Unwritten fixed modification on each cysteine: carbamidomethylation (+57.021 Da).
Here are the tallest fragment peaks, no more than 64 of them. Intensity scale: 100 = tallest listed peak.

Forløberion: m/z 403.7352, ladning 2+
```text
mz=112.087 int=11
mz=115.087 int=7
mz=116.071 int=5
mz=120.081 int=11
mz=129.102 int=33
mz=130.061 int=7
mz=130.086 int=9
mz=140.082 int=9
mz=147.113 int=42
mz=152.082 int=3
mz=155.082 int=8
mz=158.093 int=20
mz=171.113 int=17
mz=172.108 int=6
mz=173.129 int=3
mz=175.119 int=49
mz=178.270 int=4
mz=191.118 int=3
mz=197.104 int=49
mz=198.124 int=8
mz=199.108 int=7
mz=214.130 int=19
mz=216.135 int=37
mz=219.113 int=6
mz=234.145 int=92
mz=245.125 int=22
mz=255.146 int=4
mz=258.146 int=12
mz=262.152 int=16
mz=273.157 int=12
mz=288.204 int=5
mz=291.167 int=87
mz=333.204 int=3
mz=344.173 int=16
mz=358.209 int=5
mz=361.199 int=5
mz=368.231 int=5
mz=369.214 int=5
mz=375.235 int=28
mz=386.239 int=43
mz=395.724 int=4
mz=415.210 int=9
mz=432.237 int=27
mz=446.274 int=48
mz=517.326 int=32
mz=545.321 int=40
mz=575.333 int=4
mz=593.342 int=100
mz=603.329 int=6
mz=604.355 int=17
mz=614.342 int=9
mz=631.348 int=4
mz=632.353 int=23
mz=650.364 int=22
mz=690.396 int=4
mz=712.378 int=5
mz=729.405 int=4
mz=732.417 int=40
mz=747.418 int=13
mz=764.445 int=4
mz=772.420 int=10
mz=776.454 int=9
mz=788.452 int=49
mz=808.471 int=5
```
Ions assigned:
| m/z | ion |
|---|---|
| 593.342 | y5 |
| 197.104 | b2-NH3 |
| 175.119 | y1 |
| 446.274 | y4 |
| 545.321 | b5 |
| 732.417 | y6-NH3 |
| 517.326 | a5 |
| 375.235 | y3 |
| 432.237 | b4 |
| 632.353 | b6 |
| 245.125 | y2-NH3 |
| 158.093 | y1-NH3 |
| 214.130 | b2 |
| 604.355 | a6 |
| 262.152 | y2 |
| 344.173 | b3-NH3 |
| 112.087 | imm(R-NH3) |
| 120.081 | imm(F) |
| 614.342 | b6-H2O |
| 415.210 | b4-NH3 |
| 219.113 | internal FA |
| 361.199 | b3 |
| 358.209 | y3-NH3 |
| 575.333 | y5-H2O |
| 333.204 | a3 |
| 191.118 | internal FA-CO |
Assignment: GRFAISR
ID confidence: 99%
PTMs: none
Theoretical neutral mass: 805.4559 Da
Share of listed intensity explained: 50%
Bond coverage: 5 of 6
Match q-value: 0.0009
Order not fixed by the main ion series: G1-R2

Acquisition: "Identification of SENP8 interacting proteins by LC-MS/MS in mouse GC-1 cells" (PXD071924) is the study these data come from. Species sampled: Mus musculus. Conditions of this sample: strain: GC-1 spermatogonial cell line; material: cell lysate; genotype: Flag-SENP8 overexpression; extract: anti-Flag immunoprecipitation, in-gel digest. Cleaved with trypsin. Spectrometer: Orbitrap Fusion Lumos. Where isotope peaks gave a fragment's charge, it was converted to its singly charged m/z.